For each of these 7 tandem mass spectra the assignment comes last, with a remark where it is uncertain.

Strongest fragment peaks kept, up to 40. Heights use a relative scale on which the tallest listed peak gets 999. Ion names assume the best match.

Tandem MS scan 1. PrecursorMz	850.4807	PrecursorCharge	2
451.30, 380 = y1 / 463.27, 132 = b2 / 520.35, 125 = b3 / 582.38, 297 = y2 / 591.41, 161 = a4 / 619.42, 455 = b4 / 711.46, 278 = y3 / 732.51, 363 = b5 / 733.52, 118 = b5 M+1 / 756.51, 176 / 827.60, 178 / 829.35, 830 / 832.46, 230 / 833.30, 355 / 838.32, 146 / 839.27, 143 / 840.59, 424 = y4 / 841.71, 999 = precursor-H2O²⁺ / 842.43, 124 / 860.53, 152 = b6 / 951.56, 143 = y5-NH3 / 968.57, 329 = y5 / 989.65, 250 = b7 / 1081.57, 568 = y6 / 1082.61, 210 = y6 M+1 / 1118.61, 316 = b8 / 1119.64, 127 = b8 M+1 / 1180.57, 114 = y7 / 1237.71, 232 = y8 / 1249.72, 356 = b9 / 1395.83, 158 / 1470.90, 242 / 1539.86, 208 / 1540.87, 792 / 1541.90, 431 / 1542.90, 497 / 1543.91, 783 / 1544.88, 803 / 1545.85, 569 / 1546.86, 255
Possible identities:
#1 [TMTpro]-GTGVLQEEMK[TMTpro] (prob. 99%)
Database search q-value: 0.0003

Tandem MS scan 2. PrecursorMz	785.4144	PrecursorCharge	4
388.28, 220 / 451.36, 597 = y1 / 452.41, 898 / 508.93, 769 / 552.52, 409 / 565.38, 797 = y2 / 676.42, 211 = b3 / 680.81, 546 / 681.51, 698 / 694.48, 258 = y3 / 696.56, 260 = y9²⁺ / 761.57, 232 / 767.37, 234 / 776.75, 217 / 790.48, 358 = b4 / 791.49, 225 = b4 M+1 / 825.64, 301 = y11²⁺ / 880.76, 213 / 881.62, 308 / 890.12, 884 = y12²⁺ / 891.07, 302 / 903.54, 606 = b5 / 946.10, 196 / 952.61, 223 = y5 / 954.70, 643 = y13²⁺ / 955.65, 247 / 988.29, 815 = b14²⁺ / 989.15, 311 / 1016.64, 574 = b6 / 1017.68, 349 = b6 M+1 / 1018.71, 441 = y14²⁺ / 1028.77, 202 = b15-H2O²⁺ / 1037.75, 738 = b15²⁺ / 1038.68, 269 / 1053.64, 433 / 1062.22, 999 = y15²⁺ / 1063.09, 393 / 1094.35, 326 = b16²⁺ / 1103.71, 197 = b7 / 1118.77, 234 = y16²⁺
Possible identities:
#1 [TMTpro]-ELENLLSQEEEENIVLEEENK[TMTpro] (prob. 99%)
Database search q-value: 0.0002

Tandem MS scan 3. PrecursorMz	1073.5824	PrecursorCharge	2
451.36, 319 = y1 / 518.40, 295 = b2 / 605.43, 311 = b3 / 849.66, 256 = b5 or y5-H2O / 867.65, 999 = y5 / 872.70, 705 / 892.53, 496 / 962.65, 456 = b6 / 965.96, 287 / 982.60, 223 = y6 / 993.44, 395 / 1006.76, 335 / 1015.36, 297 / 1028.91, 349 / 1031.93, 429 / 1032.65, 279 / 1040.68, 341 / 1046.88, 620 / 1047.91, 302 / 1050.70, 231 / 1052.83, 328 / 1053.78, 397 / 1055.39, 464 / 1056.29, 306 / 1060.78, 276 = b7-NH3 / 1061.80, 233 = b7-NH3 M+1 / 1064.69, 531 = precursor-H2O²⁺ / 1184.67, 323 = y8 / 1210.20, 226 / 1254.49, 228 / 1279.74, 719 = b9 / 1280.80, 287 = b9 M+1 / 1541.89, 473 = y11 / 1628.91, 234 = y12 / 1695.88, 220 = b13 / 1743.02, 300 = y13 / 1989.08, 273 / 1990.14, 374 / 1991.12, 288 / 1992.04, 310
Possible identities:
#1 [TMTpro]-VNSPFLDSDSSLEK[TMTpro] (prob. 99%)
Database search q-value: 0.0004

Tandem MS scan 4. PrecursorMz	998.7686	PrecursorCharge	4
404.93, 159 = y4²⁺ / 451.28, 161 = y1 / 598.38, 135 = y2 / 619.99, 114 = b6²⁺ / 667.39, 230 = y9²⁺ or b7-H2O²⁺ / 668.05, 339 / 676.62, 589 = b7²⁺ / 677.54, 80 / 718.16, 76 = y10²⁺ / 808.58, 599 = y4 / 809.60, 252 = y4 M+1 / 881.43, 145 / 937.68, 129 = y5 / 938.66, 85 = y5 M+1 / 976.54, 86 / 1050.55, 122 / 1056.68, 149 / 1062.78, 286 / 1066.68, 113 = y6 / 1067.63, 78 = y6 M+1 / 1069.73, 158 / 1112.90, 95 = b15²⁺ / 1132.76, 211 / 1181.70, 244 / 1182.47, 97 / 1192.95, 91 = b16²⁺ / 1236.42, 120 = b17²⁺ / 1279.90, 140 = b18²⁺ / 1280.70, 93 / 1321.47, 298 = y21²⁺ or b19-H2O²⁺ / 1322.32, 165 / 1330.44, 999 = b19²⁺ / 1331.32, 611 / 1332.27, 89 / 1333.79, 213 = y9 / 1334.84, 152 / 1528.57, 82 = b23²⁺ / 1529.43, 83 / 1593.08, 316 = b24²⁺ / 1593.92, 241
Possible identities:
#1 [TMTpro]-ESIDGK[TMTpro]LPSTDQQESC[Carbamidomethyl]SSTPGLEEPLFK[TMTpro] (prob. 99%)
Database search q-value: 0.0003

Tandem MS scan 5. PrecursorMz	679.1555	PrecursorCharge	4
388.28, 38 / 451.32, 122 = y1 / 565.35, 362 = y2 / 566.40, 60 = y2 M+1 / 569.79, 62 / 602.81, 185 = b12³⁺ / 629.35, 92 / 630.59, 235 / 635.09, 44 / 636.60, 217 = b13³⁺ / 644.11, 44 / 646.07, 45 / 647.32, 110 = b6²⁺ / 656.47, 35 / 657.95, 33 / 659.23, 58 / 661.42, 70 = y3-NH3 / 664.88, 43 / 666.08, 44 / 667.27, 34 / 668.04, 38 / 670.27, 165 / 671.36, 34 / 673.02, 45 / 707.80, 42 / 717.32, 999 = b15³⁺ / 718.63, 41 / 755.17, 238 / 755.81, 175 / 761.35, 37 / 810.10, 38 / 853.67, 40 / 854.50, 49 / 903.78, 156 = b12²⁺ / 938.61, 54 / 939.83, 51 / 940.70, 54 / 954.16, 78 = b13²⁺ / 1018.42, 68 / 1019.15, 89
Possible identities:
#1 [TMTpro]-RK[TMTpro]EPSSLGSVGVTEINK[TMTpro] (prob. 90%)
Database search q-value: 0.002

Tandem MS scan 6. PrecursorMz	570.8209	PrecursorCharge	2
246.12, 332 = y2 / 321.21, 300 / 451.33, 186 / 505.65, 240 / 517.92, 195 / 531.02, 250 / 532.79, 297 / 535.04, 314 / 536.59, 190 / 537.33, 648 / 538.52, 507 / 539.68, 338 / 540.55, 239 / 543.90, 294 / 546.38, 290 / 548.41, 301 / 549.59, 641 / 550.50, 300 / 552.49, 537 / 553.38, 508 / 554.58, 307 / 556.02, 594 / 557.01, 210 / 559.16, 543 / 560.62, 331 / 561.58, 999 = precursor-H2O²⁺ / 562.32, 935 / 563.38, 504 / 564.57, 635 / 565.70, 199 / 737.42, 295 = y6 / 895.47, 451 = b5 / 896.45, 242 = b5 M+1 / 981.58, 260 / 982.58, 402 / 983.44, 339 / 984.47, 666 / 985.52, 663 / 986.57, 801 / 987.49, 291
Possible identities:
#1 [TMTpro]-VAYQEAR (prob. 45%)
#2 something else (prob. 55%)

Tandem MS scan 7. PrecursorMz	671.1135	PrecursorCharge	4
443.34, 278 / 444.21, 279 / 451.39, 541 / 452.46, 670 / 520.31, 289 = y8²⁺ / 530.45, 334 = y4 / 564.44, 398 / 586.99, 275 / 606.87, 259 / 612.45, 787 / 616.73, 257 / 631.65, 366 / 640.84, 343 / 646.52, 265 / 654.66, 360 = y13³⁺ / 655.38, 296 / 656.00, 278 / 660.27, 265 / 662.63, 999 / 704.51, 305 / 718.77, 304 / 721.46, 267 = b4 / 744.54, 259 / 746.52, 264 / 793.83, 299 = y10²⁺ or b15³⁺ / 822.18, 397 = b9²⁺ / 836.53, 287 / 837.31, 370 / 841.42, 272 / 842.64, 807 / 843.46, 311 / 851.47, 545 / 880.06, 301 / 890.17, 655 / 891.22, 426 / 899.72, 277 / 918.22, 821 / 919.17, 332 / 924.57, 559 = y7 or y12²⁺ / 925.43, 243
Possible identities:
#1 [TMTpro]-EVTSLFNK[TMTpro]DDEQHLLER (prob. 65%)
#2 something else (prob. 35%)

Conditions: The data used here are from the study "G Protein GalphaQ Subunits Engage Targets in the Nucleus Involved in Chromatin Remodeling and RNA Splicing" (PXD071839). Taxonomy: Homo sapiens. The sample: strain: HEK293A; material: cells; extract: streptavidin pulldown of biotinylated proteins; multiplexed conditions: Galphaq(Q209L)-TurboID, Galphaq(wild type)-TurboID, TurboID-CaaX control. The proteins underwent trypsin digestion. Peptides were fragmented with CID and the spectra were recorded on Orbitrap Fusion. Fragment m/z values are accurate only to about 0.5.